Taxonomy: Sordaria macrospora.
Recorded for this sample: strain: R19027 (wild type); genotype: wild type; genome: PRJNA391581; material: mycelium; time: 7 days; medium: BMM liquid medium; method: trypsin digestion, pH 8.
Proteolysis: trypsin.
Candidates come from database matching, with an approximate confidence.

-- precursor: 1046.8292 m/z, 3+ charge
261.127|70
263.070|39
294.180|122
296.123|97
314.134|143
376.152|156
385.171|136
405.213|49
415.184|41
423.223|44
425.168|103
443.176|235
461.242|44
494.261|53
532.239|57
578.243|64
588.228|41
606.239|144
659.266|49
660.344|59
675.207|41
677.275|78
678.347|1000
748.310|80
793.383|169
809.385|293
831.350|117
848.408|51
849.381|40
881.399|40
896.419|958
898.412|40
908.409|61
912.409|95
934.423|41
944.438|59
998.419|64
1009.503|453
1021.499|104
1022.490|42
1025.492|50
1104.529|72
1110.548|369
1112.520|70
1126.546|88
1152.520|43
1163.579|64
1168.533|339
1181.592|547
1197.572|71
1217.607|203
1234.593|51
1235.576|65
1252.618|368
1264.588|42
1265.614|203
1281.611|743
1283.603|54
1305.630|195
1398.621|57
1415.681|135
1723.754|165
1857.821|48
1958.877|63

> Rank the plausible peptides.
LM[Oxidation]DIDQEHLGIPDTEYAATISMPSAEFK - confident

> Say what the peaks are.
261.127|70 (b2)
263.070|39 (internal M[Oxidation]D)
294.180|122 (y2)
296.123|97 (internal PDT-H2O)
314.134|143 (internal PDT)
376.152|156 (b3)
385.171|136 (internal PSAE)
405.213|49 (y3-H2O)
415.184|41 (unassigned)
423.223|44 (y3)
425.168|103 (unassigned)
443.176|235 (internal PDTE)
461.242|44 (unassigned)
494.261|53 (y4)
532.239|57 (internal PSAEF)
578.243|64 (unassigned)
588.228|41 (unassigned)
606.239|144 (internal PDTEY)
659.266|49 (unassigned)
660.344|59 (y6-H2O)
675.207|41 (unassigned)
677.275|78 (internal PDTEYA)
678.347|1000 (y6)
748.310|80 (unassigned)
793.383|169 (unassigned)
809.385|293 (y7)
831.350|117 (unassigned)
848.408|51 (unassigned)
849.381|40 (unassigned)
881.399|40 (unassigned)
896.419|958 (y8)
898.412|40 (unassigned)
908.409|61 (unassigned)
912.409|95 (unassigned)
934.423|41 (b8-CH4SO)
944.438|59 (unassigned)
998.419|64 (b8)
1009.503|453 (y9)
1021.499|104 (unassigned)
1022.490|42 (unassigned)
1025.492|50 (precursor-CH4SO+++)
1104.529|72 (b10-CH4SO)
1110.548|369 (y10)
1112.520|70 (unassigned)
1126.546|88 (unassigned)
1152.520|43 (unassigned)
1163.579|64 (y11-H2O)
1168.533|339 (b10)
1181.592|547 (y11)
1197.572|71 (unassigned)
1217.607|203 (b11-CH4SO)
1234.593|51 (y12-H2O)
1235.576|65 (y12-NH3)
1252.618|368 (y12)
1264.588|42 (b11-NH3)
1265.614|203 (unassigned)
1281.611|743 (b11)
1283.603|54 (unassigned)
1305.630|195 (unassigned)
1398.621|57 (unassigned)
1415.681|135 (y13)
1723.754|165 (b15)
1857.821|48 (unassigned)
1958.877|63 (unassigned)

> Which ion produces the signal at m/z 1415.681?
That peak, m/z 1415.681, is y13: the last 13 residues (YAATISMPSAEFK), charge 1+.